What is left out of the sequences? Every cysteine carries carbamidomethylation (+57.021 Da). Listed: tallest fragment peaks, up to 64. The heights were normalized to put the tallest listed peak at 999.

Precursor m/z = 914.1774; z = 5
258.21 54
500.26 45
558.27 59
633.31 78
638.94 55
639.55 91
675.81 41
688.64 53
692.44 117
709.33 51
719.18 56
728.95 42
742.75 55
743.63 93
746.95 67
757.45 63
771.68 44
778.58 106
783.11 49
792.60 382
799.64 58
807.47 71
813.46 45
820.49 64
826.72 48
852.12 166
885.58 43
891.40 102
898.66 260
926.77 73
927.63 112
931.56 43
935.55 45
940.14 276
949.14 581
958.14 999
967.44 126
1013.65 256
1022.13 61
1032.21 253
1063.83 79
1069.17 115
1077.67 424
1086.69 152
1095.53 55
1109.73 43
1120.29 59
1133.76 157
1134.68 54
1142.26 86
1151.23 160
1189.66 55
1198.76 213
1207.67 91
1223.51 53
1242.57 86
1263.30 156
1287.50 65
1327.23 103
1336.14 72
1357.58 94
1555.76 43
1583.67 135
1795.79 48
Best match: MCHESLGHRESCVPDTPCLEEQPDCGKDFQCDSGQCIK, confident
Formula: C182H284N56O68S7; Theoretical neutral mass: 4565.8531 Da; Intensity explained: 70%; Backbone bonds with an ion: 19 of 37; From protein: Complement component C9 (C9, A0ABM5FU52); Protein's organism: Pogona vitticeps; Residues the ladder does not order: M1-E4, S5-C12, P14-D15, P23-D24, C25-G26, S33-K38
Fragment assignments:
258.21 54 unknown
500.26 45 unknown
558.27 59 b4+
633.31 78 unknown
638.94 55 unknown
639.55 91 unknown
675.81 41 unknown
688.64 53 unknown
692.44 117 y6+
709.33 51 unknown
719.18 56 unknown
728.95 42 unknown
742.75 55 b12++
743.63 93 y12++
746.95 67 unknown
757.45 63 unknown
771.68 44 unknown
778.58 106 unknown
783.11 49 unknown
792.60 382 b13++
799.64 58 unknown
807.47 71 y7+
813.46 45 unknown
820.49 64 unknown
826.72 48 unknown
852.12 166 y14++
885.58 43 unknown
891.40 102 y22+++
898.66 260 b15++
926.77 73 unknown
927.63 112 unknown
931.56 43 unknown
935.55 45 unknown
940.14 276 b16-H2O++
949.14 581 b16++
958.14 999 y16++
967.44 126 y8+
1013.65 256 unknown
1022.13 61 unknown
1032.21 253 unknown
1063.83 79 unknown
1069.17 115 unknown
1077.67 424 b18++
1086.69 152 y18++
1095.53 55 y9+
1109.73 43 unknown
1120.29 59 unknown
1133.76 157 b19++
1134.68 54 unknown
1142.26 86 y19-H2O++
1151.23 160 y19++
1189.66 55 b20-H2O++
1198.76 213 b20++ or y20-H2O++
1207.67 91 y20++
1223.51 53 unknown
1242.57 86 y10+
1263.30 156 b21++
1287.50 65 y21++
1327.23 103 b22++ or y22-H2O++
1336.14 72 y22++
1357.58 94 y11+
1555.76 43 a13+
1583.67 135 b13+
1795.79 48 b15+

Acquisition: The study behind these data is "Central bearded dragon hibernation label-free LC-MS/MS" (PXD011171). This sample is of Pogona vitticeps origin. For digestion, trypsin was used. The mass spectrometer was Orbitrap Fusion Lumos. Fragments were measured at unit resolution, so match them within 0.5 m/z.